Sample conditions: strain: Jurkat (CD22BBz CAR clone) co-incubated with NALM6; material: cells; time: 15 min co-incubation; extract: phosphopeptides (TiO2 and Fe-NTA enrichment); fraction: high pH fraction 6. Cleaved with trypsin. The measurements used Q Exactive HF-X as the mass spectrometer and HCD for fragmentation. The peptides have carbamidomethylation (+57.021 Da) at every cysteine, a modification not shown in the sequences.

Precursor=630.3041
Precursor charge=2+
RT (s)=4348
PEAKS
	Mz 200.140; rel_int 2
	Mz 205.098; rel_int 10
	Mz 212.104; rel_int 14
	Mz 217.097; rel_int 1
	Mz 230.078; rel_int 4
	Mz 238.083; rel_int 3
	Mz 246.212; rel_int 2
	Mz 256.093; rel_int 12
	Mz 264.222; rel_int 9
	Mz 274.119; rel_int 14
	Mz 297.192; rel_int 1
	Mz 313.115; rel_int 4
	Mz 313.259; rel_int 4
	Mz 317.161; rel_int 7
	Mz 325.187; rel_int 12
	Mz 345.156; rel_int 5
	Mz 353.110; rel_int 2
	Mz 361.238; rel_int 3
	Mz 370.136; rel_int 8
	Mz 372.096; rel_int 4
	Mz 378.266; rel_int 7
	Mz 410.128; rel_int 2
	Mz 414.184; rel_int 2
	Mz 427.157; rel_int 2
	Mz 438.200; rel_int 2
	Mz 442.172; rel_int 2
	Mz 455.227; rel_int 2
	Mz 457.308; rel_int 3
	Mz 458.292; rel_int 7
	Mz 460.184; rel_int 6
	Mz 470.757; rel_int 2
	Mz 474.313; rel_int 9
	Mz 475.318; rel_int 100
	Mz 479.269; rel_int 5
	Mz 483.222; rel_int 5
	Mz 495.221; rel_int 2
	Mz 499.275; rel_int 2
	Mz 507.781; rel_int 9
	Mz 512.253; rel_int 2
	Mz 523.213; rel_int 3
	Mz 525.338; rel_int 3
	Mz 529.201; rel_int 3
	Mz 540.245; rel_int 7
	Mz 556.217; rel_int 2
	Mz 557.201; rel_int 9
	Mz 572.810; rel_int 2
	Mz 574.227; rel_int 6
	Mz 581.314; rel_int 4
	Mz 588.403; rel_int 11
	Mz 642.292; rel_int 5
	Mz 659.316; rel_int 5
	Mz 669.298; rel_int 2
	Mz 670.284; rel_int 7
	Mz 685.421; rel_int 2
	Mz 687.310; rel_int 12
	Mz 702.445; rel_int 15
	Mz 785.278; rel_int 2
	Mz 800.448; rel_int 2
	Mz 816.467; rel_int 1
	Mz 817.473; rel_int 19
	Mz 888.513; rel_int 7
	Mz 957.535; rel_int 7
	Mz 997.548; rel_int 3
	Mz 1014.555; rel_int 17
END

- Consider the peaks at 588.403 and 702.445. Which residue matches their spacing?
  The two peaks differ by 114.042; this matches asparagine (N), residue mass 114.043.

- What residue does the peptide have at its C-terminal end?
  K (lysine).

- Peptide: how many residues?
  The peptide is 11 residues long.

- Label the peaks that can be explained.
  264.222 = y2 | 378.266 = y3 | 475.318 = y4 | 588.403 = y5 | 702.445 = y6 | 817.473 = y7 | 888.513 = y8 | 205.098 = b2 | 372.096 = b3 | 246.212 = y2-18 | 361.238 = y3-17 | 457.308 = y4-18 | 458.292 = y4-17 | 685.421 = y6-17 | 800.448 = y7-17 | 957.535 = y9-98 | 479.269 = y9-98^2 | 1014.555 = y10-98 | 507.781 = y10-98^2 | 274.119 = b3-98 | 345.156 = b4-98 | 460.184 = b5-98 | 574.227 = b6-98 | 687.310 = b7-98 | 581.314 = p-98^2 | 212.104 = internal PN | 230.078 = internal DN | 325.187 = internal NIP

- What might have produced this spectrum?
  FGS(ph)ADNIPNLK(+4) 99%

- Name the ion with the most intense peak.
  It is y4 at m/z 475.318: the last 4 residues (PNLK), charge 1+.

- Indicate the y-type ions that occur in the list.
  y2, y3, y4, y5, y6, y7 and y8.

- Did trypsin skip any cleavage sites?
  There are none.

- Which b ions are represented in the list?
  b2 and b3.